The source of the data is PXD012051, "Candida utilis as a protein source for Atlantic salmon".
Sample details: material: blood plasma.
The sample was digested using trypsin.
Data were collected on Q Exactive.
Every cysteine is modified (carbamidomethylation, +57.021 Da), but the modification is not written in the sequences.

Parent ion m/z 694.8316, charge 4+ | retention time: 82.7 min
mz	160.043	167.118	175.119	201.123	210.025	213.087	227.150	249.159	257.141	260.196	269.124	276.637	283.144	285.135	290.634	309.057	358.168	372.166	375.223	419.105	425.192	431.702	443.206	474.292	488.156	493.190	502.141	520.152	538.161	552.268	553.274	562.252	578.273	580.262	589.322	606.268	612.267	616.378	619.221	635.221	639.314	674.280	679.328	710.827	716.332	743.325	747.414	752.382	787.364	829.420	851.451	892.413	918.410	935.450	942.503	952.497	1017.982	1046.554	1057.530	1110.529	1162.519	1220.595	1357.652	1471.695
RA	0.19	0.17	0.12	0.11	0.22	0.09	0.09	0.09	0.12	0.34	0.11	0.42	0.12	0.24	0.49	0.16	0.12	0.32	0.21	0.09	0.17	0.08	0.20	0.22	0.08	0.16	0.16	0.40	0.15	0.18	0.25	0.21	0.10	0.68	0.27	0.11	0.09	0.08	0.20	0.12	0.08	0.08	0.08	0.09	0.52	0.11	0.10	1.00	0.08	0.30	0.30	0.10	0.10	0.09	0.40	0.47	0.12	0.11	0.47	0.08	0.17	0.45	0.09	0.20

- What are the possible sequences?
    HFGTHYFGSGTLGGHYDLLYQYSR (99%)

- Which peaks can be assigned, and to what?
    580.262 b5
  716.332 y5
  290.634 b5^2+
  1057.530 y8
  1220.595 y9
  942.503 y7
  372.166 b6^2+
  829.420 y6
  553.274 y4
  285.135 b2
  562.252 b5-H2O
  1471.695 y12
  443.206 b4
  552.268 a5
  425.192 b4-H2O
  175.119 y1
  257.141 a2
  743.325 b6
  612.267 b17^3+
  935.450 y17-NH3^2+
  1357.652 y10
  679.328 y10^2+